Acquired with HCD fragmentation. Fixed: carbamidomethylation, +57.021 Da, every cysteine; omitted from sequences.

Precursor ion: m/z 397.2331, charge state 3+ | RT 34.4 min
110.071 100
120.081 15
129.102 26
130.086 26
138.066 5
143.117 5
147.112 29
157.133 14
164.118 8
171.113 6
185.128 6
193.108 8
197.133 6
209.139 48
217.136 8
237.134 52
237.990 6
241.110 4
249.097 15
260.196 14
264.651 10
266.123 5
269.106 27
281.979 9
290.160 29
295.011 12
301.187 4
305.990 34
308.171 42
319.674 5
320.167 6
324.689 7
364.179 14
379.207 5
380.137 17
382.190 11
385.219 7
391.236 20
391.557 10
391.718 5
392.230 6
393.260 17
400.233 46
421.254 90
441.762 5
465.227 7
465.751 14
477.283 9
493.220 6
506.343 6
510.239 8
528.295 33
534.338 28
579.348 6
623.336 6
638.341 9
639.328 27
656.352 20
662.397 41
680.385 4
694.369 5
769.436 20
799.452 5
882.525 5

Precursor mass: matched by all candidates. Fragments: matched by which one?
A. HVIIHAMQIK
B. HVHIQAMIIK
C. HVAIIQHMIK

Select C (HVAIIQHMIK).

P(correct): 99%
Peak assignments: {"110.071": "imm(H)", "129.102": "y1-H2O", "130.086": "y1-NH3", "143.117": "int. VA-CO", "147.112": "y1", "157.133": "int. AI-CO", "171.113": "int. VA", "185.128": "int. AI", "209.139": "a2", "237.134": "b2", "241.110": "int. HM-CO", "260.196": "y2", "264.651": "y4²⁺", "266.123": "int. QH", "269.106": "int. HM", "290.160": "b3-H2O", "308.171": "b3", "320.167": "y5-NH3²⁺", "379.207": "int. IQH", "382.190": "int. HMI", "385.219": "y6²⁺", "391.236": "y3", "391.557": "precursor-NH3³⁺", "391.718": "b7-NH3²⁺", "393.260": "a4", "400.233": "b7²⁺", "421.254": "b4", "441.762": "y7²⁺", "465.751": "b8²⁺", "477.283": "y8²⁺", "506.343": "a5", "528.295": "y4", "534.338": "b5", "639.328": "y5-NH3", "656.352": "y5", "662.397": "b6", "769.436": "y6", "799.452": "b7", "882.525": "y7"}